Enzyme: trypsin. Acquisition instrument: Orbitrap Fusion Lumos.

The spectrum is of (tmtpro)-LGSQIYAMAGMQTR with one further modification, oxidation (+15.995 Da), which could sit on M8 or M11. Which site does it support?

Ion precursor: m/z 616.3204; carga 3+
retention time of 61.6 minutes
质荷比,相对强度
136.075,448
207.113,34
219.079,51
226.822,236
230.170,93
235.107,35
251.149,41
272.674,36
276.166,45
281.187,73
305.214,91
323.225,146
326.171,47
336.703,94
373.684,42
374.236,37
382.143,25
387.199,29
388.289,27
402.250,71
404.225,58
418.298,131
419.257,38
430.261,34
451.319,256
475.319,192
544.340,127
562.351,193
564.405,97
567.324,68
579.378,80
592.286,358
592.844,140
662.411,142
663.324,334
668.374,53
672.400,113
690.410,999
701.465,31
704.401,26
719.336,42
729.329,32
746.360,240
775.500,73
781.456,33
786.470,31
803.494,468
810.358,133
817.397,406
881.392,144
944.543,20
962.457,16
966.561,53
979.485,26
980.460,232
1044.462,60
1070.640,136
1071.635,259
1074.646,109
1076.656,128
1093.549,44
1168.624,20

The fragment evidence, y5 at 592.286 and y6 at 663.324, agrees with M8 but not with M11. The site of modification is M8; the peptide is (tmtpro)-LGSQIYAM(ox)AGMQTR.

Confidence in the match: high, 99%
Fragment assignments: 136.075 [Y immonium], 207.113 [int. YA-28], 219.079 [int. AM(ox)], 235.107 [int. YA], 276.166 [y2], 305.214 [cleaved tag], 382.143 [int. YAM(ox)], 387.199 [y3-17], 404.225 [y3], 418.298 [b1], 475.319 [b2], 544.340 [b3-18], 562.351 [b3], 592.286 [y5], 662.411 [a4], 663.324 [y6], 672.400 [b4-18], 690.410 [b4], 746.360 [y7-64], 775.500 [a5], 786.470 [b5-17], 803.494 [b5], 810.358 [y7], 817.397 [y8-64], 881.392 [y8], 966.561 [b6], 980.460 [y9-64], 1044.462 [y9], 1093.549 [y10-64]